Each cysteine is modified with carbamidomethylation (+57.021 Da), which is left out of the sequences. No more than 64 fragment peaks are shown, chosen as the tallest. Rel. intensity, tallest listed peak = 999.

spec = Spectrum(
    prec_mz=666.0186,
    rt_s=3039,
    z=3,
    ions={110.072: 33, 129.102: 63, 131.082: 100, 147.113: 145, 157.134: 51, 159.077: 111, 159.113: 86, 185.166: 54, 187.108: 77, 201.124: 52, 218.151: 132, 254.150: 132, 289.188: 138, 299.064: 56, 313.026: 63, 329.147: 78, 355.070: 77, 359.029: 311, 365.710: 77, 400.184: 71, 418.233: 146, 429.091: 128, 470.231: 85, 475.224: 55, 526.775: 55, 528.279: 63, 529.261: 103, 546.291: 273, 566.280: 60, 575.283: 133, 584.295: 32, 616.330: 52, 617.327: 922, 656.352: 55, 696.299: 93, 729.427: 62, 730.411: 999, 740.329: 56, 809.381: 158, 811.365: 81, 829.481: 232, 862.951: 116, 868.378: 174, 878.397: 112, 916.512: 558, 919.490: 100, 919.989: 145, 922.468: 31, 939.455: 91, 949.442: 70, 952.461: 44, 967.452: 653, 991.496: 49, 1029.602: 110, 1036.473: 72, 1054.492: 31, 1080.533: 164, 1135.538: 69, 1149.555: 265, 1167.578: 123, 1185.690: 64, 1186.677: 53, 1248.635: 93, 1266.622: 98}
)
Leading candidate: GTLSDEHAGVISVLAQQ(deam)AAK (98%)
Modifications: deamidation on Q17
Theoretical neutral mass: 1995.0273 Da
Precursor error: +3.3 ppm
Taxon: Homo sapiens
Assignments: imm(H) at 110.072, y1-H2O at 129.102, a2 at 131.082, y1 at 147.113, b2 at 159.077, int. SV-CO at 159.113, int. SV at 187.108, y2-NH3 at 201.124, y2 at 218.151, b3-H2O at 254.150, y3 at 289.188, int. AQQ(deam) at 329.147, y7^2+ at 365.710, int. AQQ(deam)A at 400.184, y4 at 418.233, b10-H2O^2+ at 475.224, y5-NH3 at 529.261, y5 at 546.291, b12-H2O^2+ at 575.283, b12^2+ at 584.295, y6 at 617.327, y7 at 730.411, b7 at 740.329, b8 at 811.365, y8 at 829.481, y17^2+ at 862.951, b9 at 868.378, y9 at 916.512, y18^2+ at 919.490, y18^2+ isotope at 919.989, a10 at 939.455, b10-H2O at 949.442, b10 at 967.452, y10 at 1029.602, b11 at 1080.533, b12-H2O at 1149.555, b12 at 1167.578, y12 at 1185.690, b13-H2O at 1248.635

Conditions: The material is from Homo sapiens. Digestion was done with trypsin. Spectra were acquired by HCD fragmentation.